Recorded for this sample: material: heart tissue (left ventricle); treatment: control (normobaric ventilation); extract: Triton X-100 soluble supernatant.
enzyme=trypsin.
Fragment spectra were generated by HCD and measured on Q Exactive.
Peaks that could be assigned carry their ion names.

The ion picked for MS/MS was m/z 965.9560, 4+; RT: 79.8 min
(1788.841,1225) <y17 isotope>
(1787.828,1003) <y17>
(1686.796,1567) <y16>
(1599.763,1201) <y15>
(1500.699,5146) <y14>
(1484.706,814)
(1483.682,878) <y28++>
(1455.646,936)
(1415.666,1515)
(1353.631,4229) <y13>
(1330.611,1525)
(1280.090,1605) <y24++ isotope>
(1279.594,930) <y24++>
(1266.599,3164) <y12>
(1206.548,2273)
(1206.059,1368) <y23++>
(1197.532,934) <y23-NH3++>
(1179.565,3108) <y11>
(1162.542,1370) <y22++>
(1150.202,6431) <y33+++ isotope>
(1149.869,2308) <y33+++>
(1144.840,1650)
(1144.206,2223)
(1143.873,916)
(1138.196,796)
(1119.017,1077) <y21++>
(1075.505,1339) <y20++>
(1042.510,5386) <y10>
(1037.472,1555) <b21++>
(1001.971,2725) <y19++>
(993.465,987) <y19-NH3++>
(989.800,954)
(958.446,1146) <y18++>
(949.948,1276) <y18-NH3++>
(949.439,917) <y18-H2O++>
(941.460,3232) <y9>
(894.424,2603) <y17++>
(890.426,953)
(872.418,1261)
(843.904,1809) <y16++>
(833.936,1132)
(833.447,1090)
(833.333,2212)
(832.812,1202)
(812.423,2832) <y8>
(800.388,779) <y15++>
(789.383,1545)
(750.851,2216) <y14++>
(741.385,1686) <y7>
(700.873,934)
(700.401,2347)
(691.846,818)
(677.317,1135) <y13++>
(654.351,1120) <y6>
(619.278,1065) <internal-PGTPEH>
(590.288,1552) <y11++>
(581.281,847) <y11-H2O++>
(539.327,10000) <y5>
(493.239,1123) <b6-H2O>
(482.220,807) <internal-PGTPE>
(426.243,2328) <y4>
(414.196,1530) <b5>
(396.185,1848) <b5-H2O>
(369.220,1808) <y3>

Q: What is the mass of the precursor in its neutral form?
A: 3859.795 Da, where the mass equals 4 times (m/z − 1.00728).

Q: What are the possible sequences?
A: ASPGTPGTPEHGLTFSSSFSQTSVFSSHTEASDLGPPR, probability 0.99

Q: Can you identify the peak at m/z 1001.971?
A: The annotation at m/z 1001.971 is y19++, which stands for the last 19 residues (SQTSVFSSHTEASDLGPPR), charge 2+.

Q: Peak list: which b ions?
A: b5 and b21.

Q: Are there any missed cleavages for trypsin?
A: It has none.